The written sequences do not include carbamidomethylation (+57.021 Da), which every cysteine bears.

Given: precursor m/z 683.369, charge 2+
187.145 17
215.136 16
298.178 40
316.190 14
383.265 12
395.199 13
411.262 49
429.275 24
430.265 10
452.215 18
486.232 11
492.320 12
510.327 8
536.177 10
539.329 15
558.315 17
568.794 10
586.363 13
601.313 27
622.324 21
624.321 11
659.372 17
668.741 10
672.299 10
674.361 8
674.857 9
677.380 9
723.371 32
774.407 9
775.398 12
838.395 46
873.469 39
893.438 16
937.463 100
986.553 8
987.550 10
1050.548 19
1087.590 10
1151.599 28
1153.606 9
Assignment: TLTLVDTGIGM[+15.9949]TK (50%); alternatively TLTIVDTGIGM[+15.9949]TK (50%)
Neutral mass: 1364.723 Da
Fragment ions (first sequence): y3 +M[+15.9949]TK (395.199), y4 +G (452.215), y6 +GI (622.324), y7 +T (723.371), y8 +D (838.395), y9 +V (937.463), y10 +L (1050.548), y11 +T (1151.599), b2 +TL (215.136), b3 +T (316.190), b4 +L (429.275), y7-CH4SO (659.372), y9-CH4SO (873.469), y10-CH4SO (986.553), y12-NH3^2 (624.321), b3-H2O (298.178), b4-H2O (411.262), b5-H2O (510.327), a2 (187.145), prec-H2O^2 (674.361), prec-NH3^2 (674.857), y10-CH4SO 13C (987.550)

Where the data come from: Organism: Ovis aries. Proteomic profiling of biodegradable small-diameter tissue-engineered vascular grafts explanted from the sheep carotid artery after long-term implantation, to find molecular signatures of graft remodelling or failure. Grafts are compared with intact contralateral carotid arteries from the same animals. The digestion used trypsin. Instrument | timsTOF Pro.